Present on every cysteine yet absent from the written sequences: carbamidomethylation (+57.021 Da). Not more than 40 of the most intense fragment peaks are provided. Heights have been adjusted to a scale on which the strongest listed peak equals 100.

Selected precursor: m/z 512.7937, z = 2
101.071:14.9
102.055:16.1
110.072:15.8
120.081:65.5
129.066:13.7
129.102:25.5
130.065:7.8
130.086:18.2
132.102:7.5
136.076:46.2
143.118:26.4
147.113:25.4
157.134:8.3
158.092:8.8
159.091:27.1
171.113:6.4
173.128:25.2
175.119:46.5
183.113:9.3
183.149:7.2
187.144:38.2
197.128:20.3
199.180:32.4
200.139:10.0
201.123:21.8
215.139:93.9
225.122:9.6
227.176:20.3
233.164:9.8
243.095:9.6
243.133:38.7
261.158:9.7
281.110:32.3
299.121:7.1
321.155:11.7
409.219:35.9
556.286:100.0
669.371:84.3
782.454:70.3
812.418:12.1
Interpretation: EIILFAYR (prob. 0.99)
Backbone bonds with an ion: 5 of 7 | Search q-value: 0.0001 | Species: Danio rerio | Stretches of unproven order: E1-I2, A6-Y7
Matched peaks: 556.286 -> y4; 215.139 -> a2; 669.371 -> y5; 782.454 -> y6; 120.081 -> F immonium; 175.119 -> y1; 136.076 -> Y immonium; 243.133 -> b2; 409.219 -> y3; 199.180 -> internal-II-CO; 227.176 -> internal-II; 102.055 -> a1; 321.155 -> y2-NH3; 233.164 -> internal-LF-CO; 261.158 -> internal-LF; 225.122 -> b2-H2O; 158.092 -> y1-NH3

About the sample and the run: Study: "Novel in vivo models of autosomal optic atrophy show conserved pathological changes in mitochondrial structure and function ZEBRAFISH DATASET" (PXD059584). The sample analysed here came from Danio rerio. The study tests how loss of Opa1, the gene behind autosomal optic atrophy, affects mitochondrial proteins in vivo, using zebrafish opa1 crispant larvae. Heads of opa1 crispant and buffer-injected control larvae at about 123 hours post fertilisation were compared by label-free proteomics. Sample conditions: material: larval heads. Digestion enzyme: trypsin. Spectra from Q Exactive. The software merged each recognised isotope cluster into one peak at charge 1.